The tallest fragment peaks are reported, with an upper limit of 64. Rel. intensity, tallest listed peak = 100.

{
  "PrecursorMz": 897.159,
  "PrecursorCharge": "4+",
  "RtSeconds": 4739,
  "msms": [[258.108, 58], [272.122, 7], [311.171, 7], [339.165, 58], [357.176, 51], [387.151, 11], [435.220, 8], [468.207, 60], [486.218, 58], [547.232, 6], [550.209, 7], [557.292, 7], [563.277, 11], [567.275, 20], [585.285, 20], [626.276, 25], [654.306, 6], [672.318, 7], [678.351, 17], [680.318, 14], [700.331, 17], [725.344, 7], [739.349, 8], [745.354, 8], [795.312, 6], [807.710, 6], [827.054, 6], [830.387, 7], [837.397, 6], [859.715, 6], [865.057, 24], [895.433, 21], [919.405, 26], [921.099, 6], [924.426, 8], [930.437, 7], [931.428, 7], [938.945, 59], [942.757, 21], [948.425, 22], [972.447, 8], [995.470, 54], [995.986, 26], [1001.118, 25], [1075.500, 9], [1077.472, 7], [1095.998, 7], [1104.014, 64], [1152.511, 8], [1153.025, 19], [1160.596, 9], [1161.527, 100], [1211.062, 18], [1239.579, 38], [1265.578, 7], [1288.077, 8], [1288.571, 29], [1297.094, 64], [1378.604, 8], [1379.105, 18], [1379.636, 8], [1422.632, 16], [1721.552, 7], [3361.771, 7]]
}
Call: EVQEVSASYN[Deamidated]GVDGC[Carbamidomethyl]LSSTLEHQVASHHQSSNK
Certainty: 98%
Molecular formula: C147H229N45O58S | Theoretical neutral mass: 3584.6074 Da | Backbone bonds with an ion: 21 of 32 | From protein: E3 SUMO-protein ligase PIAS1 (PIAS1, O75925) | Position in protein: 421-453 | Neutral mass: 3584.607 Da
Annotated peaks:
1161.527 → y21²⁺
1297.094 → y24²⁺
1104.014 → y20²⁺
468.207 → b4-H2O
938.945 → y17²⁺
486.218 → b4
258.108 → int QE
339.165 → b3-H2O
995.470 → y9
357.176 → b3
1239.579 → y23²⁺
1288.571 → y24-NH3²⁺
919.405 → y25³⁺
1001.118 → y28³⁺
865.057 → y24³⁺
948.425 → y26³⁺
895.433 → y16²⁺
585.285 → b5
567.275 → b5-H2O
1153.025 → y21-NH3²⁺
1211.062 → y22²⁺
1379.105 → y25²⁺ M+1
700.331 → y6
680.318 → y12²⁺
387.151 → int N[Deamidated]GVD
563.277 → y5
1075.500 → y19²⁺
924.426 → y8
1378.604 → y25²⁺
1288.077 → y24-H2O²⁺
435.220 → y4
1152.511 → y21-H2O²⁺
272.122 → int N[Deamidated]GV
557.292 → a5
930.437 → y17-NH3²⁺
672.318 → b6
725.344 → b7-H2O
830.387 → b8
654.306 → b6-H2O
807.710 → y22³⁺
837.397 → y7

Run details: Material from Homo sapiens was analysed. The sample: strain: K562; treatment: none (nuclear proteome); extract: nuclear extract, FASP digest; method: label-free, SAX fractionation; fraction: SAX pH 4. Proteins were proteolysed with trypsin. The data were collected using HCD fragmentation.